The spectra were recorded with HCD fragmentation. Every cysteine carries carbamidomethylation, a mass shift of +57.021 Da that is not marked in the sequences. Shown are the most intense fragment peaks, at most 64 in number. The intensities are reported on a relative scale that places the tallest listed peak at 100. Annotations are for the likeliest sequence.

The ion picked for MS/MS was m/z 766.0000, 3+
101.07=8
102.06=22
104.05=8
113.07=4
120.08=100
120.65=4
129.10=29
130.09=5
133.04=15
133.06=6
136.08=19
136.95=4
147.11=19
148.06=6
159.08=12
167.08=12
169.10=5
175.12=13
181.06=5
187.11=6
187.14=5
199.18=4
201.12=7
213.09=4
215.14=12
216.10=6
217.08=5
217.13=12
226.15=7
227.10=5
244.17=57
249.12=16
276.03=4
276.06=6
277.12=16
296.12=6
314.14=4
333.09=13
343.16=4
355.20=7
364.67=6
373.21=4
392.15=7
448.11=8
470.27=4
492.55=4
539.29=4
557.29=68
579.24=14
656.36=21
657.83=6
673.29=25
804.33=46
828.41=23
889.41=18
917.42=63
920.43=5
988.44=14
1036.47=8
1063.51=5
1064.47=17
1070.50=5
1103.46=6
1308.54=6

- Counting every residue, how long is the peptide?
  Its length is 20 residues.

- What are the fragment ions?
  y1 +K 147.11, y2 +P 244.17, y3 +E 373.21, y3++ 187.11, y5 +PS 557.29, y6 +V 656.36, y8 +GD 828.41, y9 +C 988.44, y10 +D 1103.46, b2 +SA 159.08, b6 673.29, b7 +M 804.33, b8 +I 917.42, b9 +F 1064.47, b11 +ED 1308.54, y1-H2O 129.10, y1-NH3 130.09, y2-H2O 226.15, y3-H2O 355.20, y5-H2O 539.29, internal-SE 217.08, internal-EP 227.10, internal-FE-CO 249.12, internal-DC 276.06, internal-FE 277.12, internal-PSE-H2O 296.12, internal-PSE 314.14, internal-DCG 333.09, internal-FED 392.15, internal-DCGD 448.11, imm(Q) 101.07, imm(E) 102.06, imm(M) 104.05, imm(F) 120.08, imm(C(cam)) 133.04

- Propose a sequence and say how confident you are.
  SAQRDDMIFEDCGDVPSEPK [0.99]

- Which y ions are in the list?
  y1, y2, y3, y5, y6, y8, y9 and y10.

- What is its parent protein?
  Sodium/potassium-transporting ATPase subunit beta-1 (ATP1B1, P05026), residues 115 to 134.